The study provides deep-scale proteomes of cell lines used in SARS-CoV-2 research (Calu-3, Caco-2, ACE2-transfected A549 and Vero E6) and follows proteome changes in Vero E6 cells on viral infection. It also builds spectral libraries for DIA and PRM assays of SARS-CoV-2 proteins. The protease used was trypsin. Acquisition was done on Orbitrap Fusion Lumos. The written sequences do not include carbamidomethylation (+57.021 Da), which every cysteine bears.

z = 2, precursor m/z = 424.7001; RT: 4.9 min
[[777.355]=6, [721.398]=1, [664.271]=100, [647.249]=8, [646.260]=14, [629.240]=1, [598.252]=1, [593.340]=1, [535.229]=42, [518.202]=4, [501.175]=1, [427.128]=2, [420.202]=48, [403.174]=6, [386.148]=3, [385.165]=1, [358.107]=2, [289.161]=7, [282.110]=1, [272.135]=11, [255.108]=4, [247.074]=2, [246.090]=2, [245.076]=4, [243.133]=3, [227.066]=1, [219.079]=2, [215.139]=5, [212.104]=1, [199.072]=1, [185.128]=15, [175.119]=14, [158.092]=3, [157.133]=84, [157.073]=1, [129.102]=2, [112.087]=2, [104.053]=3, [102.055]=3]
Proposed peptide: ALEDMNR
Reliability: 0.99
Runners-up: -
Modified residues: none; Intensity explained: 94%; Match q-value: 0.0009; Measured neutral mass: 847.386 Da; Order not fixed by the main ion series: none
Peak assignments: imm. E at 102.06, imm. M at 104.05, imm. R-NH3 at 112.09, a2 at 157.13, y1-NH3 at 158.09, y1 at 175.12, b2 at 185.13, internal LE-CO at 215.14, internal DM-CO at 219.08, internal ED-H2O at 227.07, internal LE at 243.13, internal ED at 245.08, internal MN at 246.09, internal DM at 247.07, y2-NH3 at 272.14, y2 at 289.16, y3-NH3 at 403.17, y3 at 420.20, y4-NH3 at 518.20, y4 at 535.23, y5-H2O at 646.26, y5-NH3 at 647.25, y5 at 664.27, y6 at 777.36